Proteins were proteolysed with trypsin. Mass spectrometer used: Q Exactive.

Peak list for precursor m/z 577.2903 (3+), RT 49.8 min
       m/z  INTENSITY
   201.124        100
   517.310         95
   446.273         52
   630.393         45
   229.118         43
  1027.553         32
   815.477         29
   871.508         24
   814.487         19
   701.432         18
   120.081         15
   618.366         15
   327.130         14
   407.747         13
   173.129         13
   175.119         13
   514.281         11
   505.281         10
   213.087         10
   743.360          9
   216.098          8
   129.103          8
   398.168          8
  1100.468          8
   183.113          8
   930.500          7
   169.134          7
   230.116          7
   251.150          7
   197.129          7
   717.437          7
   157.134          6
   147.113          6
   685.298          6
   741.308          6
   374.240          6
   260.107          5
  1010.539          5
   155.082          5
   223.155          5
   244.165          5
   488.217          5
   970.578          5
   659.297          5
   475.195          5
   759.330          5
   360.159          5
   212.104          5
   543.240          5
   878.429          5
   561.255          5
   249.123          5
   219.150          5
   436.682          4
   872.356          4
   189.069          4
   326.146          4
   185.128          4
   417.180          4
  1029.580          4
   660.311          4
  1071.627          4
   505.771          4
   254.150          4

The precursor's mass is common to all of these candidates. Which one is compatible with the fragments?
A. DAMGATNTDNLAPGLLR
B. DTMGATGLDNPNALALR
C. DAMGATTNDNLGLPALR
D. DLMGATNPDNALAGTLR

Option D, DLMGATNPDNALAGTLR.

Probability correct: 99%
Fragment assignments:
157.134	internal AL-CO
175.119	y_1+
185.128	internal AL
189.069	internal MG
201.124	a_2+
212.104	internal NP
213.087	internal PD
216.098	internal TN
229.118	b_2+
230.116	internal GAT
260.107	internal MGA
327.130	internal NPD
360.159	b_3+
398.168	internal PDNA
417.180	b_4+
446.273	y_4+
488.217	b_5+
505.771	y_10-NH3++
514.281	y_10++
517.310	y_5+
630.393	y_6+
685.298	b_7-H2O+
701.432	y_7+
815.477	y_8+
930.500	y_9+
1027.553	y_10+
1100.468	b_11+